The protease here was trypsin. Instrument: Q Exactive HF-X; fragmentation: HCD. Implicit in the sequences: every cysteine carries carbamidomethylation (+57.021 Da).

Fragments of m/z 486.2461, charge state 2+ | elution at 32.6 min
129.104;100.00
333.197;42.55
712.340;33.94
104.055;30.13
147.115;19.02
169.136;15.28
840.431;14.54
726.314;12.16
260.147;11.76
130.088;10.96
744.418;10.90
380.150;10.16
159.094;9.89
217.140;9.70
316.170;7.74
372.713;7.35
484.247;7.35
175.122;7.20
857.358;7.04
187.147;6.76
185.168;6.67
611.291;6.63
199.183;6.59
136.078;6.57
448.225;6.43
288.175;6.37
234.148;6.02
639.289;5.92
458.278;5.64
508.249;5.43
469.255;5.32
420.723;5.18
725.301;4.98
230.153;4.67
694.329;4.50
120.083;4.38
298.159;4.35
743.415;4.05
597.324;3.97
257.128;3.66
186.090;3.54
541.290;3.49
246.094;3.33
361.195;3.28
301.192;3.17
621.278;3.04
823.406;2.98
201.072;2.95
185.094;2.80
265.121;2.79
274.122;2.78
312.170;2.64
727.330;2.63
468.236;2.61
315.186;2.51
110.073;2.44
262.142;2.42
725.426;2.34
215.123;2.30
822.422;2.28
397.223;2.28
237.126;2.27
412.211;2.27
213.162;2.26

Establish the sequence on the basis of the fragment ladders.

The precursor ion at m/z 486.2461 carries charge 2+, so its neutral mass is 970.478 Da.

y series, C-terminal residue first, counted from water plus a proton (19.018):
y1 147.115: +128.097 = K
y2 333.197: +186.082 = W
y3 448.225: +115.028 = D
y4 611.291: +163.066 = Y
y5 712.340: +101.049 = T
y6 840.431: +128.091 = K
From the last y ion up to MH+: 131.05 = M

Reading from the N-terminal end, the b series starts at a proton (1.007):
b2 260.147: +259.140 = possibly K + M (order not shown)
b3 361.195: +101.048 = T
b5 639.289: +278.094 = possibly D + Y, or F + M, or M + M(+15.99) (order not shown)
Difference between MH+ less water and the last b ion: 314.19 = possibly K + W (order not shown)

Answer: the peptide is MKTYDWK, with calculated mass 970.458 Da.

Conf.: firm
Peaks accounted for: immonium M 104.055; y1-18 129.104; y1-17 130.088; immonium Y 136.078; y1 147.115; immonium W 159.094; internal KT 230.153; internal TY-28 237.126; b2 260.147; internal TY 265.121; y2-18 315.186; y2-17 316.170; y2 333.197; b3 361.195; internal TYD 380.150; y6-17^2 412.211; y6^2 420.723; y3 448.225; internal KTYD 508.249; y4 611.291; b5-18 621.278; b5 639.289; y5-18 694.329; y5 712.340; y6-18 822.422; y6-17 823.406; y6 840.431